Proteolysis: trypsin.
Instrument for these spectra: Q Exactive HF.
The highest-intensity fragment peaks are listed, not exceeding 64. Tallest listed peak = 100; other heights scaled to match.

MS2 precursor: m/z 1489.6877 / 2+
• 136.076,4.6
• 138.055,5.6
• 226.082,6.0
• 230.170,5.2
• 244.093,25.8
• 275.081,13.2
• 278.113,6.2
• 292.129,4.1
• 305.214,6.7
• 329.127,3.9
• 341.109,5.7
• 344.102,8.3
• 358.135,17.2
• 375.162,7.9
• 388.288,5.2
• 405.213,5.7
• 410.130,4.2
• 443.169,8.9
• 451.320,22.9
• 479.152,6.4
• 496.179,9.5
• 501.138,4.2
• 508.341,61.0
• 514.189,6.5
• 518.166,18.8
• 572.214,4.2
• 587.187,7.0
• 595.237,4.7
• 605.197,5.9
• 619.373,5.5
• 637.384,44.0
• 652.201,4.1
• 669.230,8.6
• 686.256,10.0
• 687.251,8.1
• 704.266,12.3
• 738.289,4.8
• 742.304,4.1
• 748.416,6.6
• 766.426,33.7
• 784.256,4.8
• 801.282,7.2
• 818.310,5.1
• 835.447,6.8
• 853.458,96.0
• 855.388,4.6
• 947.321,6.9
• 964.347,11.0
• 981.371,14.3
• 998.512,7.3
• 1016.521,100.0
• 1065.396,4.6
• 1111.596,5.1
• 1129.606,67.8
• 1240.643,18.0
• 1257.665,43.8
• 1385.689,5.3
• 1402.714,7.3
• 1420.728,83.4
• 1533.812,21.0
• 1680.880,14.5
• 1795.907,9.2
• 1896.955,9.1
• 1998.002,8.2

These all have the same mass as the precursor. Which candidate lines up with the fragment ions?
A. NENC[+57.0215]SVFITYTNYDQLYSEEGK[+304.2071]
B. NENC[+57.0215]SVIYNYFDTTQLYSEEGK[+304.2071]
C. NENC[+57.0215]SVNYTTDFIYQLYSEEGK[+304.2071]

The answer is C.

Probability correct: 99%
Identified fragments:
451.32  y1 +K[+304.2071]
508.34  y2 +G
637.38  y3 +E
766.43  y4 +E
853.46  y5 +S
1016.52  y6 +Y
1129.61  y7 +L
1257.67  y8 +Q
1420.73  y9 +Y
1533.81  y10 +I
1680.88  y11 +F
1795.91  y12 +D
1896.96  y13 +T
1998.00  y14 +T
244.09  b2 +NE
358.14  b3 +N
518.17  b4 +C[+57.0215]
605.20  b5 +S
704.27  b6 +V
818.31  b7 +N
981.37  b8 +Y
619.37  y3-H2O
748.42  y4-H2O
835.45  y5-H2O
998.51  y6-H2O
1111.60  y7-H2O
1240.64  y8-NH3
1402.71  y9-H2O
226.08  b2-H2O
341.11  b3-NH3
501.14  b4-NH3
587.19  b5-H2O
686.26  b6-H2O
801.28  b7-NH3
964.35  b8-NH3
1065.40  b9-NH3
275.08  internal NC[+57.0215]
278.11  internal NY
292.13  internal YQ
405.21  internal IYQ
136.08  Y immonium
305.21  whole tag